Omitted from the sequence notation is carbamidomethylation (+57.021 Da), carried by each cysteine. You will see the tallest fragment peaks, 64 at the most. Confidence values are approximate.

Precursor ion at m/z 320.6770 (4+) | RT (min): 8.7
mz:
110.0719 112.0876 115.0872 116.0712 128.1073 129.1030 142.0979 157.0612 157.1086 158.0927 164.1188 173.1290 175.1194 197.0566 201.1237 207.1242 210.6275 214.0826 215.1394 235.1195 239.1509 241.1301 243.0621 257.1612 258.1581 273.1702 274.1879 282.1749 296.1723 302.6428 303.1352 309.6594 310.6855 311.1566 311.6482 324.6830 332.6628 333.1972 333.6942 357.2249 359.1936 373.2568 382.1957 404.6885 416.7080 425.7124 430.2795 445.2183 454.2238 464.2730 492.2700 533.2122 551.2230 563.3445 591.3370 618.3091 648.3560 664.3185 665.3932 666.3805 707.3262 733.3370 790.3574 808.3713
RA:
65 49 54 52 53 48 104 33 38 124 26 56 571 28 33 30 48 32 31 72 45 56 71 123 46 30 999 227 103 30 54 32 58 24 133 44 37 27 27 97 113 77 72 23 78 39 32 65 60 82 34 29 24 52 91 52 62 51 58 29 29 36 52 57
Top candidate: VTRPHGN(deam)SGVVR
Assignment confidence: secure, 98%
Mods: deamidation on N7 | Elemental formula: C53H90N20O17 | Mass error: -0.3 ppm | Explained intensity: 61% | Backbone bonds with an ion: 9 of 11 | Measured neutral mass: 1278.679 Da
Annotation:
| m/z | ion |
|---|---|
| 110.0719 | imm H |
| 112.0876 | imm R-NH3 |
| 157.1086 | y1-H2O |
| 158.0927 | y1-NH3 |
| 173.1290 | a2 |
| 175.1194 | y1 |
| 201.1237 | b2 |
| 207.1242 | int(PH-CO) |
| 235.1195 | int(PH) |
| 257.1612 | y2-NH3 |
| 258.1581 | int(TR) |
| 274.1879 | y2 |
| 296.1723 | b5^2 |
| 324.6830 | b6^2 |
| 357.2249 | b3 |
| 373.2568 | y3 |
| 382.1957 | b7^2 |
| 416.7080 | b8-H2O^2 |
| 425.7124 | b8^2 |
| 430.2795 | y4 |
| 445.2183 | b9-H2O^2 |
| 454.2238 | b9^2 |
| 492.2700 | int(TRPH) |
| 551.2230 | int(PHGN(deam)SG) |
| 563.3445 | a5 |
| 591.3370 | b5 |
| 648.3560 | b6 |

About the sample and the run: Material from Arabidopsis thaliana was analysed. Anti-FLAG immunoprecipitation from three-day-old seedlings; elution in SDS buffer, Coomassie gel, in-gel DTT reduction, iodoacetamide alkylation, trypsin digestion, acetonitrile peptide extraction; nanoLC-MS/MS on Q Exactive. The sample: material: seedlings, 3 days old; strain: Col-0; genotype: pACTIN2::FLAG-eL18y transgenic; extract: anti-FLAG immunoprecipitate; method: in-gel digest, nanoLC-MS/MS Q Exactive. The peptides result from digestion with trypsin. Dissociation method: HCD.